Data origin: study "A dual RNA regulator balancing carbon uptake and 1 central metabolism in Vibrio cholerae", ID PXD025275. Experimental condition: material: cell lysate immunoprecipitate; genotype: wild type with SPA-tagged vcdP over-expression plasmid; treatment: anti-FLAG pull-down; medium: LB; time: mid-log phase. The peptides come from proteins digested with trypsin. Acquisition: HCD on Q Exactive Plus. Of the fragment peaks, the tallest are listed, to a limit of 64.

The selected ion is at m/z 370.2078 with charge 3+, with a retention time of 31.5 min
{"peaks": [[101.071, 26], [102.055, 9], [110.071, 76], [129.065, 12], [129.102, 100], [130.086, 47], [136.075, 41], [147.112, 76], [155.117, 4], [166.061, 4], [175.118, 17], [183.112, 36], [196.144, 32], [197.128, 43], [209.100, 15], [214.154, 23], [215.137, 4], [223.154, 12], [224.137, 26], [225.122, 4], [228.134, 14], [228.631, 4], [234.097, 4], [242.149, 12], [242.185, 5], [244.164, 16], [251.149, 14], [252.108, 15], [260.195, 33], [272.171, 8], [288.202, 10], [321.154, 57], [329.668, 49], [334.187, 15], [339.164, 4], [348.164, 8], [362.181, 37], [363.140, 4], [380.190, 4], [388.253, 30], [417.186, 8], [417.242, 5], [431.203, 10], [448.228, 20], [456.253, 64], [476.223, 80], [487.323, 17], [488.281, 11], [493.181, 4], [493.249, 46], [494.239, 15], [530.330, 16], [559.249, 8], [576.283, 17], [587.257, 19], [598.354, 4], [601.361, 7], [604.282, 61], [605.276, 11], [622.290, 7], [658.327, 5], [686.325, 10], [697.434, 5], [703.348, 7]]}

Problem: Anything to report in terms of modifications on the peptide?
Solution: No, none to report.

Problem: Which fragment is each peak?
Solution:
147.112 → y1 +K
260.195 → y2 +I
388.253 → y3 +Q
487.323 → y4 +V
244.164 → y4^2
380.190 → b3 +ELH
494.239 → b4 +N
622.290 → b5 +Q
129.102 → y1-H2O
130.086 → y1-NH3
242.185 → y2-H2O
598.354 → y5-NH3
225.122 → b2-H2O
362.181 → b3-H2O
476.223 → b4-H2O
604.282 → b5-H2O
703.348 → b6-H2O
102.055 → a1
215.137 → a2
493.249 → LHNQ internal
101.071 → immonium Q
110.071 → immonium H

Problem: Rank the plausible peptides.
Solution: {"ELHNQVQIK": 0.99}

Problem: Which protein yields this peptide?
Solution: Hemolysin, putative (VC_0578, Q9KUE3), residues 104 to 112.

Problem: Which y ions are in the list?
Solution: y1, y2, y3 and y4.

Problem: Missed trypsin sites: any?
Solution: Zero.